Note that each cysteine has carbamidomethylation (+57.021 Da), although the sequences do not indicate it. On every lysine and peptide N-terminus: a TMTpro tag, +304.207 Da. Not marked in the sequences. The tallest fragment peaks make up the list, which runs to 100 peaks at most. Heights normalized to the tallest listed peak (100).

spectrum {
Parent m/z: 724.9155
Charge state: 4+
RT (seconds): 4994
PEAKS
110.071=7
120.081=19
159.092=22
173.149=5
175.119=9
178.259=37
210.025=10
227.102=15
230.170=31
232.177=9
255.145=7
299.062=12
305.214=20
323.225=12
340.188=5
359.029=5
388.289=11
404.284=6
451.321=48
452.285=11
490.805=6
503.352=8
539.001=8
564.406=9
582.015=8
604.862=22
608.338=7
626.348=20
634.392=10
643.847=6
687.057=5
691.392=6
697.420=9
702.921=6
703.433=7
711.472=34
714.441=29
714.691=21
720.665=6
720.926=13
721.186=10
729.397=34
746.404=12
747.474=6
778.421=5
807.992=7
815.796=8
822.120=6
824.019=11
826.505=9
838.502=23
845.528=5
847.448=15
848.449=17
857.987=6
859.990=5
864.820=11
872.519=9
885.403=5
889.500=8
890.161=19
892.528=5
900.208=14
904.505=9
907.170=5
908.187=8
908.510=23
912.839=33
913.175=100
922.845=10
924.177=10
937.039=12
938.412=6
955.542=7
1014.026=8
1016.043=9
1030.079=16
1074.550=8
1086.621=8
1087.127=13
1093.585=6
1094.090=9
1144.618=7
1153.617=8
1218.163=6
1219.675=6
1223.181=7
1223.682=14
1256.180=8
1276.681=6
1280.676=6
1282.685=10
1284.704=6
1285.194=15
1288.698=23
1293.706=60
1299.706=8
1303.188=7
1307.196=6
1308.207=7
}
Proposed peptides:
#1 FSSVLWEEKAREDFIK [99%]
Molecular formula: C116[13C]21H213N25[15N]6O36 | Calculated monoisotopic mass: 2895.6316 Da | Precursor error: +0.4 ppm | Explained intensity: 33% | Backbone bonds with an ion: 13 of 15 | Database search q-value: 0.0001 | Protein: Dehydrogenase/reductase SDR family member 4 (Dhrs4, Q99LB2) | Position in protein: 220-235 | Organism: Mus musculus
Assigned peaks: imm. F at 120.081, imm. W at 159.092, tag ion at 305.214, y1 at 451.321, b1 at 452.285, y8^3+ at 539.001, y2 at 564.406, y9^3+ at 582.015, b3-H2O at 608.338, b3 at 626.348, y11^3+ at 687.057, int. EEK at 691.392, y3 at 711.472, p-NH3^4+ at 720.665, b13^3+ at 729.397, b14^3+ at 778.421, y8^2+ at 807.992, y15^3+ at 815.796, y4 at 826.505, b5 at 838.502, b9^2+ at 857.987, y9^2+ at 872.519, y10^2+ at 937.039, y5 at 955.542, y11^2+ at 1030.079, y12^2+ at 1086.621, y12^2+ iso1 at 1087.127, b13^2+ at 1093.585, b13^2+ iso1 at 1094.090, b7 at 1153.617, y15^2+ at 1223.181, b15^2+ at 1223.682, b8 at 1282.685

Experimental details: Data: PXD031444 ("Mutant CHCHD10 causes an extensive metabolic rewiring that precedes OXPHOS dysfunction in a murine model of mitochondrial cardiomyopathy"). Source organism: Mus musculus. Sample conditions: material: heart. Protein digestion was performed with trypsin. The peptide ions were fragmented by HCD; the mass spectrometer was Orbitrap Fusion Lumos.